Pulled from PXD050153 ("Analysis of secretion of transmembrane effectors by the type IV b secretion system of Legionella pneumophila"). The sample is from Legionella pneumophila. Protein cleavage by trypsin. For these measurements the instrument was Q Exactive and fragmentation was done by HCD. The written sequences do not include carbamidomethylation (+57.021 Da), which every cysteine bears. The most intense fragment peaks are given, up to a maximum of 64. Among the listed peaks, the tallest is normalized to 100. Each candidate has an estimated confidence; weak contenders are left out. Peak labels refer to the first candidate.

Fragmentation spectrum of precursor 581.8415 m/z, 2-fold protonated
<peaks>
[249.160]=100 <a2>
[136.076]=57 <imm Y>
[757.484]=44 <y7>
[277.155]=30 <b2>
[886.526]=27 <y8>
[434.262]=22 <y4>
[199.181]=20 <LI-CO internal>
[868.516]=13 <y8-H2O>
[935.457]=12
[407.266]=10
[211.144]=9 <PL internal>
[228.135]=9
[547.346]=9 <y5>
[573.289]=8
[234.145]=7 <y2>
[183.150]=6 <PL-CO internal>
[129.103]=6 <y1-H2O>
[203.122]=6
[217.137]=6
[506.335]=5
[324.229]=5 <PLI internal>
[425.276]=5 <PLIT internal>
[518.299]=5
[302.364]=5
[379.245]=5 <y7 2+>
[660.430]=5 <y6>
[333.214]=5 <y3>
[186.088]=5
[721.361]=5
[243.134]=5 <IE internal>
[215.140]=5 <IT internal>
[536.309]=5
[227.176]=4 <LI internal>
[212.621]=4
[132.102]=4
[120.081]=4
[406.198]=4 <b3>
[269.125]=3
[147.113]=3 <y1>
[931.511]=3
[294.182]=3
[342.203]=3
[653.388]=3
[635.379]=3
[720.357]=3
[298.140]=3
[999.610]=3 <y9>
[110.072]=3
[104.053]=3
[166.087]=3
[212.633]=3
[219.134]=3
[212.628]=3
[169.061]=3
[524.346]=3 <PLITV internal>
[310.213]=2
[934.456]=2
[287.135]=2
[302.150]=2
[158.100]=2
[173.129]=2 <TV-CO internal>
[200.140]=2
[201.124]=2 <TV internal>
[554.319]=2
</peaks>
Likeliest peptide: YIEPLITVSK
Probability correct: 0.99
Modified residues: none
Calculated mass: 1161.6645 Da
Precursor mass error: +3.4 ppm
Species: Legionella pneumophila
Measured neutral mass: 1161.668 Da
Order not shown by the fragments: none